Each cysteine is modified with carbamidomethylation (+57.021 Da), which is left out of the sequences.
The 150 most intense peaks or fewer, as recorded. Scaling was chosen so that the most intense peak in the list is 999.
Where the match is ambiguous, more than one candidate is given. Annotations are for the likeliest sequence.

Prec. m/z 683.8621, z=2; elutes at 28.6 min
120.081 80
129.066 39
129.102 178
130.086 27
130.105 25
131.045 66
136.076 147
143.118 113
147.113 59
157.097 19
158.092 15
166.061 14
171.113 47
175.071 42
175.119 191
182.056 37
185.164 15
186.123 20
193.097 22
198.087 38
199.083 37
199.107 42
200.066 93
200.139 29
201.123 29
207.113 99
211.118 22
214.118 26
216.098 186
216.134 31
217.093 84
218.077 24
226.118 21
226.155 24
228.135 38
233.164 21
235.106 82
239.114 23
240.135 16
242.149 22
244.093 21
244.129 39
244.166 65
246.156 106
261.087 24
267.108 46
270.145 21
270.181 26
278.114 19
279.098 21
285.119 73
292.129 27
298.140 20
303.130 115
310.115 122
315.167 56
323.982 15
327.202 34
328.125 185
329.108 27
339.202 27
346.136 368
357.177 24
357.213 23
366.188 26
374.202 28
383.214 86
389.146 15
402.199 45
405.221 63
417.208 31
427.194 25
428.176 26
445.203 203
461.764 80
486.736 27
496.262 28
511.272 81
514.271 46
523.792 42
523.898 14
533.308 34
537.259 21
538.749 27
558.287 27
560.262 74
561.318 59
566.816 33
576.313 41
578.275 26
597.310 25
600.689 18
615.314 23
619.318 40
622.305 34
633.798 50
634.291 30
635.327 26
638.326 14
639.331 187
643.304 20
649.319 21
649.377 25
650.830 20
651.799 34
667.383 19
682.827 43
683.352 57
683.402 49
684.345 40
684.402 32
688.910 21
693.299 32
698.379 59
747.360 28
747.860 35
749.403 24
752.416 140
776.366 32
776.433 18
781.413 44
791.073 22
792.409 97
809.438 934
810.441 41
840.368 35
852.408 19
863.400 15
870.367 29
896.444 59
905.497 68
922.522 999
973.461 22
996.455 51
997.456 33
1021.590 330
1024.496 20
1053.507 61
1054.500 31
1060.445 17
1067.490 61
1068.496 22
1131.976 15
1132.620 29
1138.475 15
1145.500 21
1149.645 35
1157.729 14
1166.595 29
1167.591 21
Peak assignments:
ion	m/z
y1+	175.119
y2+	246.156
y3+	383.214
y4+	511.272
y5+	639.331
y6+	752.416
y7+	809.438
y7++	405.221
y8+	922.522
y8++	461.764
y9+	1021.590
y10+	1149.645
b1+	131.045
b2+	218.077
b3+	346.136
b4+	445.203
b5+	558.287
b6+	615.314
y1-NH3+	158.092
y3-NH3+	366.188
y5-NH3+	622.305
y7-NH3+	792.409
y8-NH3+	905.497
y10-NH3+	1132.620
y10-NH3++	566.816
b2-H2O+	200.066
b3-H2O+	328.125
b3-NH3+	329.108
b4-H2O+	427.194
b4-NH3+	428.176
a4+	417.208
internal LG-CO	143.118
internal LG	171.113
internal SQ-H2O	198.087
internal QV-CO	200.139
internal SQ	216.098
internal QV	228.135
internal LQ	242.149
internal VLG	270.181
internal SQV	315.167
y7+ isotope	810.441
Peptide: [Carbamyl]-SSQVLGLQQHAR [0.99]
Formula: C56H95N21O19; Bond coverage: 11 of 11; From protein: Protein THEMIS2 (THEMIS2, Q5TEJ8); Position in protein: 574-585; Protein's organism: Homo sapiens; Neutral mass: 1365.710 Da; Order not fixed by the main ion series: none

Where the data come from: Sample from Homo sapiens. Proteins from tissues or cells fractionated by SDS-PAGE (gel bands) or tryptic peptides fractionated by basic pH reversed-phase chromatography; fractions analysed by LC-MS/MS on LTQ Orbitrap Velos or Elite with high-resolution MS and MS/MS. Sample details: clinical group: histologically normal; time: adult; material: natural killer cells; extract: basic reversed-phase peptide fractionation; method: basic reversed-phase fractionation, LTQ Orbitrap Elite; fraction: 13. Digested with trypsin. How were the ions fragmented? By HCD.